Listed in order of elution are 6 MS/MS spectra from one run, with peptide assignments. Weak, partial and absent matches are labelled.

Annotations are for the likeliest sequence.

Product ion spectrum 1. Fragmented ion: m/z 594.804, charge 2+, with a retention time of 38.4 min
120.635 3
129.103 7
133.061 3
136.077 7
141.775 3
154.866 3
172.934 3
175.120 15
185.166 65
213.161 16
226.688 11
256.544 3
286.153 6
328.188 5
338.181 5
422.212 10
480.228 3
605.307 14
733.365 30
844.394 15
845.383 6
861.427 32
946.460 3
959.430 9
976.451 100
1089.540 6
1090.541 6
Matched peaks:
136.077	imm(Y)
175.120	y1
185.166	a2
213.161	b2
328.188	b3
338.181	y2
605.307	y5
733.365	y6
844.394	y7-NH3
861.427	y7
959.430	y8-NH3
976.451	y8
1089.540	y9
1090.541	y9 isotope
Peptide call: VIDQQN(-nh3)GLYR
Probability correct: 0.70

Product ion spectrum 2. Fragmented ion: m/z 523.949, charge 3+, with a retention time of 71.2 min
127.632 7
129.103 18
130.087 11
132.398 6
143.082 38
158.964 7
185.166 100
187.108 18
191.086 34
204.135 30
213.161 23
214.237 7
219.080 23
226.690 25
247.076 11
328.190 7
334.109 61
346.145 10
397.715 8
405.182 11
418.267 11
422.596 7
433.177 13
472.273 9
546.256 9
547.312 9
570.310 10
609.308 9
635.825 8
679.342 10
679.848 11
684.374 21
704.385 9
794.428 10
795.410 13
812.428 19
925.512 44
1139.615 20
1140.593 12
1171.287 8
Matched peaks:
129.103	y1-H2O
130.087	y1-NH3
185.166	a2
187.108	y2-NH3
191.086	internal SM-CO
204.135	y2
213.161	b2
219.080	internal SM
247.076	internal MD
328.190	internal DVI
334.109	internal SMD
346.145	internal MDV
397.715	y7-H2O++
418.267	y4
433.177	internal VSMD
546.256	b5
547.312	y5
570.310	y10++
635.825	y11++
679.342	y12++
679.848	y12++ isotope
684.374	y6
794.428	y7-H2O
795.410	y7-NH3
812.428	y7
925.512	y8
1139.615	y10
Peptide call: IVSMDVIQHETIGK
Probability correct: 0.99

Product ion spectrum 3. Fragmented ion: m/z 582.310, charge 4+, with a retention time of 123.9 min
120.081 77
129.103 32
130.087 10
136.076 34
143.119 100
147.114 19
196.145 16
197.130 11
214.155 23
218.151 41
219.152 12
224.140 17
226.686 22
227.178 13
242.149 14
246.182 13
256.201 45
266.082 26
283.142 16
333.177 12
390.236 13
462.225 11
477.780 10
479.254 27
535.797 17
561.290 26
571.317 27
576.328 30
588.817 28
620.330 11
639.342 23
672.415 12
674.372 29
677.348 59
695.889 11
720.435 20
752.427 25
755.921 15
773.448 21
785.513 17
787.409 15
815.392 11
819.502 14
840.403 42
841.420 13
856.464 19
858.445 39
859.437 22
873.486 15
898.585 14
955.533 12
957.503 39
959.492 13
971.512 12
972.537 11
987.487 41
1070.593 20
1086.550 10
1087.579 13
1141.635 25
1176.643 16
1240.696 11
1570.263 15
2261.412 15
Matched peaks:
120.081	imm(F)
129.103	y1-H2O
130.087	y1-NH3
136.076	imm(Y)
147.114	y1
227.178	b2
390.236	y3
479.254	b8++
535.797	b9++
571.317	b10++
620.330	y5
677.348	y6
840.403	y7
957.503	b8
987.487	y8
1070.593	b9
1086.550	y9
1141.635	b10
1240.696	b11
Peptide call: IISSD(cam)RDLLAVVFYGTEKDK
Probability correct: 0.30
Runners-up: IISSDRD(cam)LLAVVFYGTEKDK, 0.30
These differ only in where the modification sits.

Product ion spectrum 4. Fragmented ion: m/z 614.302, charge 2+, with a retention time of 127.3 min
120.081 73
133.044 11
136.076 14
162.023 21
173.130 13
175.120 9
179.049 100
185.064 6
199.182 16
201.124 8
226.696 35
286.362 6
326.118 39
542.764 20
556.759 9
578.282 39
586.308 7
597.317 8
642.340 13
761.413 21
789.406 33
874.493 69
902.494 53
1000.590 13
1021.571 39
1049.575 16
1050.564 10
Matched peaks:
120.081	imm(F)
133.044	imm(C(cam))
179.049	y1
326.118	y2
642.340	b6
761.413	a7
789.406	b7
874.493	a8
902.494	b8
Peptide call: RPPSGFFLFC(cam)
Probability correct: 0.90

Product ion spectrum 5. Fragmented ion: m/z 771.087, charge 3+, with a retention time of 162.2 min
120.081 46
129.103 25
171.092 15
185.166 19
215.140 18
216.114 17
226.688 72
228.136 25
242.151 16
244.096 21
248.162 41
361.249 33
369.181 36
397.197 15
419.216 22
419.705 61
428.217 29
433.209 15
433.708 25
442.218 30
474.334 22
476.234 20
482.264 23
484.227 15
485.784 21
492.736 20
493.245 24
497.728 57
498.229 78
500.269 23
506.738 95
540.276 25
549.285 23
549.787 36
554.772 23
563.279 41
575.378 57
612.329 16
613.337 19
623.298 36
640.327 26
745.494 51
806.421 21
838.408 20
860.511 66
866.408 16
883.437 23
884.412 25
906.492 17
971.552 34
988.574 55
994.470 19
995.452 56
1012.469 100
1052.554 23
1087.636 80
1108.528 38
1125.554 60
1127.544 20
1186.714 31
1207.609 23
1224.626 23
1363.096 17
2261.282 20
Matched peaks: no assignments
Peptide call: unknown

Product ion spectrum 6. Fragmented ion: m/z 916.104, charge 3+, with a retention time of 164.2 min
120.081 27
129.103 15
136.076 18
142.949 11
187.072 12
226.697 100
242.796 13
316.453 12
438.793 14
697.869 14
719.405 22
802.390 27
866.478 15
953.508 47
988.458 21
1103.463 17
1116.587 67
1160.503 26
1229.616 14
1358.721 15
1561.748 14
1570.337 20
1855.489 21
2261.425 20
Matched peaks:
120.081	imm(F)
129.103	y1-H2O
136.076	imm(Y)
187.072	internal EG
719.405	y6
802.390	b7
866.478	y7
953.508	y8
988.458	b9
1103.463	b10
1116.587	y9
1160.503	b11
1358.721	y11
Peptide call: MVM(ox)IS(-h2o)LEGEDGLDEIYSFSESLRK
Probability correct: 0.15
Runners-up: M(ox)VMIS(-h2o)LEGEDGLDEIYSFSESLRK, 0.10; M(ox)VMISLE(-h2o)GEDGLDEIYSFSESLRK, 0.05
These differ only in where the modification sits.

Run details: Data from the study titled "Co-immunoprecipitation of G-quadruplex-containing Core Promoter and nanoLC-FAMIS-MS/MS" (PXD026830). Species of origin: Homo sapiens. Sample details: strain: HEK293T; material: nuclear extract; extract: pull-down with biotinylated G4-containing core promoter DNA; treatment: vehicle (DMSO). Digestion was done with trypsin. Spectra from Orbitrap Exploris 480, fragmentation method HCD.